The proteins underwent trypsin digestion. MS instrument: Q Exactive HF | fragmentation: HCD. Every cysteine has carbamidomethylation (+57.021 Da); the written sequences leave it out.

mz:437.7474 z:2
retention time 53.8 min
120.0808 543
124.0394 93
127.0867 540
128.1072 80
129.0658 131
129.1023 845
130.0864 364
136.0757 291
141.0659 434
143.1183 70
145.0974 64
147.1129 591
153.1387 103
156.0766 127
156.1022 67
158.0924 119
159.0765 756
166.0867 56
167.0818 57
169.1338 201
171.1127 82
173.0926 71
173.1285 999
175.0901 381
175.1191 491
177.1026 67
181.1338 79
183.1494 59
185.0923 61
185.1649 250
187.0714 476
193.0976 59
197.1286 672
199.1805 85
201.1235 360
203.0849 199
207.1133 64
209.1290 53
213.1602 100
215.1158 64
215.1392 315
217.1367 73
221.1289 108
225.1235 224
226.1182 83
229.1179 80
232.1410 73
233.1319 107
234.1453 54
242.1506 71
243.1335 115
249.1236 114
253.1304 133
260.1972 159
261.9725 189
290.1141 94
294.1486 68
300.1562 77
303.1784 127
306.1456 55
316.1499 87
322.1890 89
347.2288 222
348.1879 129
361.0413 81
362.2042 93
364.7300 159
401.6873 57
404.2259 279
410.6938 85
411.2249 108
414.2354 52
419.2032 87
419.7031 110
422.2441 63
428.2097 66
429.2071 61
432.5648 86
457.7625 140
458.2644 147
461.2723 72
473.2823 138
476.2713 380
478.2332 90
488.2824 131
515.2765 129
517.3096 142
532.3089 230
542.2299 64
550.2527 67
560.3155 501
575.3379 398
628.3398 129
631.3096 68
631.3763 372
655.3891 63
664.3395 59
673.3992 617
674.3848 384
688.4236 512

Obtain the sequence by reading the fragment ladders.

For precursor m/z 437.7474 and charge 2+: neutral mass 873.480 Da.

y series (read from the C-terminus; start 19.018, water plus a proton):
y1 147.1129: +128.0951 = K
y2 260.1972: +113.0843 = L/I
y3 347.2288: +87.0316 = S
y4 476.2713: +129.0425 = E
y5 575.3379: +99.0666 = V
y6 688.4236: +113.0857 = L/I
The last y ion falls 186.06 short of MH+, which corresponds to a gap that may be W, or A + D, or E + G (this step gives no order)

Beginning at a proton (1.007), read the b ions from the N-terminus:
b 187.0714: +186.0641 = a gap that may be W, or A + D, or E + G (this step gives no order)
b 300.1562: +113.0848 = L/I

Partial sequence: [186.0641 Da]LVESLK. Leu and Ile weigh the same, so both are written L.

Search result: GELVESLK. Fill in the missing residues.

GE weighs 186.064, for the gap of 186.0641.
Peptide mass: 873.481 Da (calculated).

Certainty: 0.99
Marked peaks:
129.1023,y1-H2O
159.0765,a2
147.1129,y1
688.4236,y6
187.0714,b2
575.3379,y5
476.2713,y4
130.0864,y1-NH3
347.2288,y3
260.1972,y2
458.2644,y4-H2O
316.1499,int. VES
300.1562,b3